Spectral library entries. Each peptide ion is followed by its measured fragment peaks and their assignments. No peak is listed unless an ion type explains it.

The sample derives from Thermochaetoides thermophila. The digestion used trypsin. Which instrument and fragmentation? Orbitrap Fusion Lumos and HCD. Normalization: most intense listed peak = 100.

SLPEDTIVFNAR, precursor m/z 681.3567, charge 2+
186.087	5	int(NA)
199.107	29	int(PE-CO)
201.123	12	b2
215.138	4	int(TI)
227.102	33	int(PE)
342.129	28	int(PED)
360.199	8	y3
443.177	22	int(PEDT)
507.267	32	y4
556.260	10	int(PEDTI)
572.292	23	y10-H2O 2+
581.298	100	y10 2+
606.335	66	y5
719.419	34	y6
820.467	35	y7
935.494	94	y8
1046.531	8	y9-H2O
1064.537	48	y9
1161.589	62	y10
Conf.: confident

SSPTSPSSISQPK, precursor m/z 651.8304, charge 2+
181.097	15	int(PT-H2O)
185.092	3	int(SP)
199.107	23	int(PT)
244.165	24	y2
254.114	5	b3-H2O
268.129	27	int(SPT-H2O)
286.140	10	int(SPT)
355.160	4	b4-H2O
355.198	4	y3-NH3
422.232	13	y8 2+
442.194	5	b5-H2O
456.743	19	y9-H2O 2+
459.256	11	y4
465.746	8	y9 2+
555.794	11	y11-H2O 2+
564.798	82	y11 2+
659.371	7	y6
746.404	7	y7
843.456	100	y8
930.489	64	y9
1031.536	35	y10
1128.586	11	y11
Conf.: confident